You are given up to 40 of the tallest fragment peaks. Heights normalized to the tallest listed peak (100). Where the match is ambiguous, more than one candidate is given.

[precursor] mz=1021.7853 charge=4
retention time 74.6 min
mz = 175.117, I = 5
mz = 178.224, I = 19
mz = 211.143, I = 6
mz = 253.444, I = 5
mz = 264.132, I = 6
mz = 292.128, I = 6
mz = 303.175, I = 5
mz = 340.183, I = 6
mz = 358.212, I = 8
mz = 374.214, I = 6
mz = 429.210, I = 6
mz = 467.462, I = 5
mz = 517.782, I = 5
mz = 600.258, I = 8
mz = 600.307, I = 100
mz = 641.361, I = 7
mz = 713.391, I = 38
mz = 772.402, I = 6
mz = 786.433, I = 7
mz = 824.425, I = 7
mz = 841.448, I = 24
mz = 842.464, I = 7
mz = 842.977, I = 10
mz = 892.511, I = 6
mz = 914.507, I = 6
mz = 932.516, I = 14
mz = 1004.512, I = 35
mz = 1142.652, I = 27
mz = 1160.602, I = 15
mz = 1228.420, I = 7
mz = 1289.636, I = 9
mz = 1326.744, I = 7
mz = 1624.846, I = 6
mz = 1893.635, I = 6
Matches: {"KISIGGQTFPLPSPFLVMATQNPIEQEGVYQLPEAQR": "90%"}
Elemental formula: C185H291N47O55S | Calculated monoisotopic mass: 4083.1139 Da | Error: -0.5 ppm | Bonds covered: 13 of 36 | Observed mass: 4083.112 Da
What each peak is:
mz = 175.117, I = 5, label = y1
mz = 178.224, I = 19, label = n/a
mz = 211.143, I = 6, label = internal PL
mz = 253.444, I = 5, label = n/a
mz = 264.132, I = 6, label = internal YQ-CO
mz = 292.128, I = 6, label = internal YQ
mz = 303.175, I = 5, label = y2
mz = 340.183, I = 6, label = internal PIE
mz = 358.212, I = 8, label = internal FPL
mz = 374.214, I = 6, label = y3
mz = 429.210, I = 6, label = internal PSPF
mz = 467.462, I = 5, label = n/a
mz = 517.782, I = 5, label = n/a
mz = 600.258, I = 8, label = n/a
mz = 600.307, I = 100, label = y5
mz = 641.361, I = 7, label = internal PSPFLV
mz = 713.391, I = 38, label = y6
mz = 772.402, I = 6, label = n/a
mz = 786.433, I = 7, label = n/a
mz = 824.425, I = 7, label = y7-NH3
mz = 841.448, I = 24, label = y7
mz = 842.464, I = 7, label = b16²⁺
mz = 842.977, I = 10, label = n/a
mz = 892.511, I = 6, label = n/a
mz = 914.507, I = 6, label = b9-H2O
mz = 932.516, I = 14, label = b9
mz = 1004.512, I = 35, label = y8
mz = 1142.652, I = 27, label = b11
mz = 1160.602, I = 15, label = y10
mz = 1228.420, I = 7, label = n/a
mz = 1289.636, I = 9, label = y11
mz = 1326.744, I = 7, label = b13
mz = 1624.846, I = 6, label = n/a
mz = 1893.635, I = 6, label = n/a

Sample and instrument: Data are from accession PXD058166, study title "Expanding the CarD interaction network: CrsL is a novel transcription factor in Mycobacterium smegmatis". Biological source: Mycolicibacterium smegmatis. Digestion: trypsin. Acquisition: HCD on Orbitrap Fusion Lumos.